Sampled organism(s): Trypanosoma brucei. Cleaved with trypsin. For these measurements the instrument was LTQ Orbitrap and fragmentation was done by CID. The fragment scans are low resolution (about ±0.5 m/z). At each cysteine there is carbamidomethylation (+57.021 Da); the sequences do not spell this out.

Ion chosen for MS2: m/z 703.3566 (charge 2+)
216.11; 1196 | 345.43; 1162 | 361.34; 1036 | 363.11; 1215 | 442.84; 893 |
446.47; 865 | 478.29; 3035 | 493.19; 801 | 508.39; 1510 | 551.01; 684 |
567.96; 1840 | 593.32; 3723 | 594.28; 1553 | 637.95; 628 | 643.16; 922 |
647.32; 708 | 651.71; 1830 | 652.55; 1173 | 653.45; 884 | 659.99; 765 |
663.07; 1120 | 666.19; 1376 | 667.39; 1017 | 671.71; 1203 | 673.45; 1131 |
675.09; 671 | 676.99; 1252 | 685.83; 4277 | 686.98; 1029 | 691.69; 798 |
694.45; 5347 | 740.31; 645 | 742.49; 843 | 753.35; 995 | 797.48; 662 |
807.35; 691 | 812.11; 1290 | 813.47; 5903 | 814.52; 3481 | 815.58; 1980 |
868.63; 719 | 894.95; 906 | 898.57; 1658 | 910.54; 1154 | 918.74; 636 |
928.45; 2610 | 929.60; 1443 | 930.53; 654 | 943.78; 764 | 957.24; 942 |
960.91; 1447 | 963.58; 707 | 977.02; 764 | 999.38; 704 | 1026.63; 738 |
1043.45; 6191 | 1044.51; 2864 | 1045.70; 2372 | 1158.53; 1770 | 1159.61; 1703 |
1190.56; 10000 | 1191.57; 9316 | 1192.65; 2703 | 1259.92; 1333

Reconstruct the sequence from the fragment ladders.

Precursor neutral mass is 1404.699 Da (m/z 703.3566, charge state 2+).

Beginning at water plus a proton (19.018), read the y ions from the C-terminus:
y ion 361.34: +342.32 = perhaps R + W (order unknown)
y ion 508.39: +147.05 = F
y ion 666.19: +157.80 = perhaps A + S, or G + T (order unknown)
y ion 813.47: +147.28 = F
y ion 928.45: +114.98 = D
y ion 1043.45: +115.00 = D
y ion 1190.56: +147.11 = F
From the final y ion to the whole peptide (MH+): 215.15 = perhaps K/Q + S, or N + T (order unknown)

b ions read from the N-terminal end; the starting point is a proton (1.007):
b2 216.11: +215.10 = perhaps K/Q + S, or N + T (order unknown)
b3 363.11: +147.00 = F
b4 478.29: +115.18 = D
b5 593.32: +115.03 = D
b6 740.31: +146.99 = F
b7 797.48: +57.17 = G
b8 898.57: +101.09 = T
b10 1158.53: +259.96 = perhaps E + M, or F + L/I, or L/I + M(+15.99), or P + Y (order unknown)
The whole peptide (MH+ - H2O) lies 229.17 above the last b ion, matching perhaps D + N, or K/Q + T (order unknown)

Across the two ladders, b 1158.53 to the complement of y 361.34: 113.16 = L/I

Partial sequence: [215.10]FDDFGTFL[229.17]. Each L may be isoleucine.

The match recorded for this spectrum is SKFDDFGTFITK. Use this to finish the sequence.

215.10 Da is SK, whose residues add up to 215.127.
229.17 Da is TK, whose residues add up to 229.143.
Total: 1404.693 Da calculated, 1404.699 Da from the precursor.

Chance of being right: 99%
Fragment annotation: 361.34 (y3) | 508.39 (y4) | 666.19 (y6) | 813.47 (y7) | 928.45 (y8) | 1043.45 (y9) | 1190.56 (y10) | 659.99 (y11^2+) | 216.11 (b2) | 363.11 (b3) | 478.29 (b4) | 593.32 (b5) | 740.31 (b6) | 797.48 (b7) | 898.57 (b8) | 1158.53 (b10) | 910.54 (y8-18) | 1026.63 (y9-17) | 345.43 (b3-18) | 694.45 (parent-18^2+) | 594.28 (b5 13C) | 814.52 (y7 13C) | 929.60 (y8 13C) | 1044.51 (y9 13C) | 1191.57 (y10 13C)